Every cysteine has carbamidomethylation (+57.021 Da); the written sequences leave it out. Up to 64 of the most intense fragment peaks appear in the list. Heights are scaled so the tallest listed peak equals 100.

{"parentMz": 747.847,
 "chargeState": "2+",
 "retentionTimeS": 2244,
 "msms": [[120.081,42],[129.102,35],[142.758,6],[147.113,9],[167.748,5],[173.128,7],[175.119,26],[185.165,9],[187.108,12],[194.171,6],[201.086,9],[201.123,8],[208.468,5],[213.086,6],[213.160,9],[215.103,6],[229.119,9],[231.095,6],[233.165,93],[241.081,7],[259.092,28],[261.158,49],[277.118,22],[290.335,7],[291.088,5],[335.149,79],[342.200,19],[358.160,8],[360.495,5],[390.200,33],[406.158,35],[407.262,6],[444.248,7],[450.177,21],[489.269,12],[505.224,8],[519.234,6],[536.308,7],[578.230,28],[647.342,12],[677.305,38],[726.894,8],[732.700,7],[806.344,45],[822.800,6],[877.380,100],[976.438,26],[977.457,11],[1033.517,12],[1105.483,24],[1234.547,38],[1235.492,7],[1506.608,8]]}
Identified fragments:
- 175.119: y1 +R
- 335.149: y2 +C
- 450.177: y3 +D
- 578.230: y4 +Q
- 677.305: y5 +V
- 806.344: y6 +E
- 877.380: y7 +A
- 976.438: y8 +V
- 1105.483: y9 +E
- 1234.547: y10 +E
- 261.158: b2 +IF
- 390.200: b3 +E
- 233.165: a2
- 201.086: AE internal
- 201.123: EV-CO internal
- 229.119: EV internal
- 231.095: EE-CO internal
- 241.081: EE-H2O internal
- 259.092: EE internal
- 277.118: FE internal
- 358.160: EEV internal
- 406.158: FEE internal
- 505.224: FEEV internal
- 120.081: imm F
Rank 1: IFEEVAEVQDCR (confident, 99%)
Modifications: only the fixed ones
Formula: C63H99N17O23S
Explained intensity: 75%
Bonds covered: 10 of 11
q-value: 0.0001
Source protein: DEAD/DEAH box helicase domain-containing protein (TGGT1_284050, S7UNJ3)
Taxon: Toxoplasma gondii
Residues whose order the peaks leave open: I1-F2

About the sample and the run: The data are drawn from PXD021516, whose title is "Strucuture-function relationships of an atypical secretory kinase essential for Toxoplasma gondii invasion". Species: Toxoplasma gondii GT1. The peptides result from digestion with trypsin. These spectra were measured on Q Exactive Plus.